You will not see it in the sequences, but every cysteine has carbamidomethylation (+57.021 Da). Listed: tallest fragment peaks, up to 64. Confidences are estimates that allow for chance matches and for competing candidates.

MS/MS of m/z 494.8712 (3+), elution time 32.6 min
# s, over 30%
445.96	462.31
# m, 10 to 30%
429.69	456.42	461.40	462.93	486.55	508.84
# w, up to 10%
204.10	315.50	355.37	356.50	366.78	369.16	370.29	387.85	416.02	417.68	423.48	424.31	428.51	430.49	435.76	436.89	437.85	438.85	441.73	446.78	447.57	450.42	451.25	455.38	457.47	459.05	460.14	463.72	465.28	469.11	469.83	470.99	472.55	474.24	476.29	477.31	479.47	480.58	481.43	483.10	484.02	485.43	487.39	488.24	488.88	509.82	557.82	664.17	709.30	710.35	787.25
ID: RRS[+79.9663]GGDTHS[+79.9663]PPR
P(correct): 70%
Next best: RRS[+79.9663]GGDT[+79.9663]HSPPR (15%); RRSGGDT[+79.9663]HS[+79.9663]PPR (10%)
The site of the modification is ambiguous.
Organism: Mus musculus; Precursor neutral mass: 1481.592 Da
Peak labels (first sequence):
355.37 → b6(2+)
369.16 → y3
370.29 → y3 isotope
387.85 → y6(2+)
462.31 → precursor-98(3+)
508.84 → b9-98(2+)
709.30 → b6
710.35 → b6 isotope

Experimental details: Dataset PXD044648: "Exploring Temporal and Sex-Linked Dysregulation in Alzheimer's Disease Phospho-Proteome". Source organism: Mus musculus. Experimental condition: material: hippocampus; time: 9 months of age; extract: TiO2-enriched phosphopeptides. Digestion of the proteins employed trypsin. Spectra were acquired by CID fragmentation; the instrument was LTQ Orbitrap Elite. Low-resolution MS/MS; allow 0.5 m/z on fragment masses.